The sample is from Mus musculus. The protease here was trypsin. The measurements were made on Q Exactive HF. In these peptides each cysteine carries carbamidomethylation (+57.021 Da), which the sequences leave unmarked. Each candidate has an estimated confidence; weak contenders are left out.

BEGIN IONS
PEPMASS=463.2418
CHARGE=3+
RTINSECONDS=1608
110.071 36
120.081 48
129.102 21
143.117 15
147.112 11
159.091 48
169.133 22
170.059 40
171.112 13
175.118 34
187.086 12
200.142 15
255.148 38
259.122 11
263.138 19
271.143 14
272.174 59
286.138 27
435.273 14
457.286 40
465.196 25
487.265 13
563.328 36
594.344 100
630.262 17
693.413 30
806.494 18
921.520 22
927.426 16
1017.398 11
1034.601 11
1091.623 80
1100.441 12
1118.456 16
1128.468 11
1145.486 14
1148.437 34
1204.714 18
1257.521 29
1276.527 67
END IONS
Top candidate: AGHFDTPVQFLR (90%)
Modifications: none
Chemical formula: C64H94N18O17
Calculated monoisotopic mass: 1386.7044 Da
From protein: Hdc homolog, cell cycle regulator (Heca, Q3V1N5)
Position in protein: 335-346
Protein's organism: Mus musculus
Stretches of unproven order: A1-V8, F10-L11
Labelled peaks: 110.071 = imm. H; 120.081 = imm. F; 175.118 = y1; 435.273 = y3; 563.328 = y4